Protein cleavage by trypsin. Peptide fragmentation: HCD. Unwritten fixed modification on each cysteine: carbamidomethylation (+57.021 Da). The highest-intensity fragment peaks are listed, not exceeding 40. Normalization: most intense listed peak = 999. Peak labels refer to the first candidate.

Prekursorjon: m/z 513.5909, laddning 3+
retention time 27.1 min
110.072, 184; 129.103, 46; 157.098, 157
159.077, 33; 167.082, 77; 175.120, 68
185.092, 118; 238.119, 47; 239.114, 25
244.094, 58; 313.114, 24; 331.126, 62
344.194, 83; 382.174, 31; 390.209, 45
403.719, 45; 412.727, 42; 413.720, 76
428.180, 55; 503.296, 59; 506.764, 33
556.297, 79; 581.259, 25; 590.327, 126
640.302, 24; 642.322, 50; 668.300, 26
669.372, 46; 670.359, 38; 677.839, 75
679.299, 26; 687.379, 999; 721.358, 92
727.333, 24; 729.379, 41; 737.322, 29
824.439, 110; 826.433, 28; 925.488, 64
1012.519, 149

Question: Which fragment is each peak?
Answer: {"y1 +R": 175.120, "y3 +SQ": 390.209, "y4 +L": 503.296, "y5 +S": 590.327, "y6 +P": 687.379, "y6++": 344.194, "y7 +H": 824.439, "y7++": 412.727, "y8 +T": 925.488, "y9 +S": 1012.519, "y9++": 506.764, "y10++ +V": 556.297, "y12++ +GN(deam)": 642.322, "y13++ +A": 677.839, "y14++ +S": 721.358, "b2 +PS": 185.092, "b5 +AGN(deam)": 428.180, "y6-H2O": 669.372, "y6-NH3": 670.359, "y7-H2O++": 403.719, "b2-H2O": 167.082, "b3-H2O": 238.119, "a2": 157.098, "int(SA)": 159.077, "int(TH)": 239.114, "int(AGN(deam))": 244.094, "int(SAGN(deam))": 331.126, "imm(H)": 110.072}

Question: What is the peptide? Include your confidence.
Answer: PSAGN(deam)VSTHPSLSQR
Confidence: 99%

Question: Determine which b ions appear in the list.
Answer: b2 and b5.